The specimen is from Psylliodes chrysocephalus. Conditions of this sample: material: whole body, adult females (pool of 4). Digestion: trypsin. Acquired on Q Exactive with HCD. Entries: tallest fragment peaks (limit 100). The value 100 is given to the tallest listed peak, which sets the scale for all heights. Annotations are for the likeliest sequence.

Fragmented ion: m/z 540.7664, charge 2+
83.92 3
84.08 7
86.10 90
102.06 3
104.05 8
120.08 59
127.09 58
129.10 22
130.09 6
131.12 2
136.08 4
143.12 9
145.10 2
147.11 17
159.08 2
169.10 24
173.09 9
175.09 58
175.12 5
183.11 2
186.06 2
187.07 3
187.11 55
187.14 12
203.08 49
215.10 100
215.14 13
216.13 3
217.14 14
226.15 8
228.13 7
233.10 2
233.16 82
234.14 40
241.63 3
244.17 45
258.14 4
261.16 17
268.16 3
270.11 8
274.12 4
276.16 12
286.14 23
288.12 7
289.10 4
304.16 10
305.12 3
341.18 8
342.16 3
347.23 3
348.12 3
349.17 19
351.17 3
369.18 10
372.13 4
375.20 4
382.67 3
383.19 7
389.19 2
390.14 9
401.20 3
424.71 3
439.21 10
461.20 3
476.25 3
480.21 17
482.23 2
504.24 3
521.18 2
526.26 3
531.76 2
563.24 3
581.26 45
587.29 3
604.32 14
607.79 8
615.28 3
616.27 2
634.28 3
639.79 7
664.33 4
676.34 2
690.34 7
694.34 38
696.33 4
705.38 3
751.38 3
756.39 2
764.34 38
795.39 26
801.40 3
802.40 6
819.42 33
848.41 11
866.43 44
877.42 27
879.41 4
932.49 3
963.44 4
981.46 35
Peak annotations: 84.08 [immonium K-NH3] | 86.10 [immonium L/I] | 104.05 [immonium M] | 129.10 [y1-H2O] | 130.09 [y1-NH3] | 145.10 [internal AT-CO] | 147.11 [y1] | 159.08 [internal DA-CO] | 173.09 [internal AT] | 187.07 [internal DA] | 187.11 [a2] | 187.14 [internal TL-CO] | 215.10 [b2] | 215.14 [internal TL] | 216.13 [y2-H2O] | 233.10 [internal TM] | 234.14 [y2] | 258.14 [a3] | 270.11 [internal DAT-H2O] | 286.14 [b3] | 288.12 [internal DAT] | 348.12 [internal TMD] | 349.17 [y3] | 369.18 [b4-H2O] | 389.19 [y7-H2O(2+)] | 401.20 [internal DATL] | 424.71 [y8-H2O(2+)] | 461.20 [internal LTMD] | 480.21 [y4] | 531.76 [parent-H2O(2+)] | 581.26 [y5] | 676.34 [y6-H2O] | 694.34 [y6] | 795.39 [y7] | 848.41 [y8-H2O] | 866.43 [y8] | 963.44 [y9-H2O] | 981.46 [y9]
Best hit: VDATLTMDSK
Confidence in the match: 99%
Intensity explained: 49%; From protein: Hydroxysteroid dehydrogenase-like protein 2 (PSYICH_LOCUS8619, A0A9P0GF12); Residues: 363-372; Measured neutral mass: 1079.518 Da; Order taken from the database: none